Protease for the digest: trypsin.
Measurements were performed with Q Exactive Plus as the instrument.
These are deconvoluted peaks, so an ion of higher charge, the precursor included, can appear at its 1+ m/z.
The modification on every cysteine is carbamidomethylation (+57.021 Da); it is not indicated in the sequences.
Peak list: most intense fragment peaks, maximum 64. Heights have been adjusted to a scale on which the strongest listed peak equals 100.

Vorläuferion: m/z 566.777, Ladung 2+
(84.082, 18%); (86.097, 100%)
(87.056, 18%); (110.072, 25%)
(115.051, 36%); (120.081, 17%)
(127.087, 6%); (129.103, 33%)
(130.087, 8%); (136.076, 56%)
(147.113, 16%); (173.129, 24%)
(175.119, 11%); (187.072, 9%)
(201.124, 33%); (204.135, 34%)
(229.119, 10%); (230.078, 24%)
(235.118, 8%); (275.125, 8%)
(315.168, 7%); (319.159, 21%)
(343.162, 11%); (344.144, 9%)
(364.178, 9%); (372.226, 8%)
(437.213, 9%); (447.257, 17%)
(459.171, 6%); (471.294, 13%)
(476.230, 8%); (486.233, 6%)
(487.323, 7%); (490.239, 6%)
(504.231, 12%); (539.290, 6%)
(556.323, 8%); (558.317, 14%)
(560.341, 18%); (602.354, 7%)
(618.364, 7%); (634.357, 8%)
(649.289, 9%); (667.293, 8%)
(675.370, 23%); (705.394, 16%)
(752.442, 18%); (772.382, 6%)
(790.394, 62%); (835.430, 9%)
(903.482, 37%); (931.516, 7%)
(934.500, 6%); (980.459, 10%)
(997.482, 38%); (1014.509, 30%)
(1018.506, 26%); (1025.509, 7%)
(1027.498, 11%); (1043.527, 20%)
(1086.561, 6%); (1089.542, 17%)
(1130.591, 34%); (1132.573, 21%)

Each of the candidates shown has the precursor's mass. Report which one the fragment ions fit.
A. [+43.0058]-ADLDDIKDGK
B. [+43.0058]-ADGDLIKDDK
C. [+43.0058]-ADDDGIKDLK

Selected: A, [+43.0058]-ADLDDIKDGK. Matches (b and y ions) = 12 for A, 5 for B and 5 for C.

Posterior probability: 0.85
Labelled peaks:
84.08	Imm-K-NH3
86.10	Imm-L/I
87.06	a1
115.05	b1
129.10	y1-H2O
130.09	y1-NH3
147.11	y1
201.12	DL-CO internal
204.14	y2
229.12	DL internal
230.08	b2
315.17	a3
319.16	y3
343.16	b3
344.14	DLD internal
447.26	y4
459.17	DLDD internal
560.34	y5
675.37	y6
772.38	y7-H2O
790.39	y7
903.48	y8
1018.51	y9